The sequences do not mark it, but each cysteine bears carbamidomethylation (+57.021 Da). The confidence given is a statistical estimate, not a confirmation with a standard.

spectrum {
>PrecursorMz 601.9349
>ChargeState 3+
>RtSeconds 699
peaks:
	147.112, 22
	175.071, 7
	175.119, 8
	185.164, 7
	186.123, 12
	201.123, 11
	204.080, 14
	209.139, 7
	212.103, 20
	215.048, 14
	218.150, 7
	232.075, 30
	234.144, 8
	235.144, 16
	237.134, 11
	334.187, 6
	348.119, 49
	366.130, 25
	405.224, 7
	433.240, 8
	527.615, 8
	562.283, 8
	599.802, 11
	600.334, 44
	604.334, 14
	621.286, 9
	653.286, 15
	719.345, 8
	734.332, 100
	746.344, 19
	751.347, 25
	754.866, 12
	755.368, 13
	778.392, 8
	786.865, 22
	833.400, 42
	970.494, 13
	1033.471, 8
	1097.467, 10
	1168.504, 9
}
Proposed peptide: ACAPVHAGFM[Oxidation]GGGGNQEK (90%)
Mods: oxidation on M10
Mass error: +0.0 ppm
Matched intensity: 33%
Precursor neutral mass: 1802.783 Da
Residues the ladder does not order: A1-C2, P4-V5, G8-M10, G11-E17
Peak annotations:
147.112  y1
746.344  y8
1097.467  y11
1168.504  y12
653.286  y13²⁺
751.347  y15²⁺
786.865  y16²⁺
232.075  b2
1033.471  y11-CH4SO
621.286  y13-CH4SO²⁺
719.345  y15-CH4SO²⁺
754.866  y16-CH4SO²⁺
204.080  a2
334.187  internal-PVH
405.224  internal-APVH
755.368  y16-CH4SO²⁺+i

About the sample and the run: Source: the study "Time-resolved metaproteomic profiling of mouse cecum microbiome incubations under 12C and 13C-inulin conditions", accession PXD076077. Cecal microbial cells incubated anaerobically at 37 °C in 10-fold diluted Gifu medium with 4 g/l inulin or U-13C-inulin; proteins trypsin-digested; label-free DDA LC-MS/MS on Orbitrap Fusion. Enzyme used for proteolysis: trypsin. Instrument: Orbitrap Fusion (fragmentation by HCD).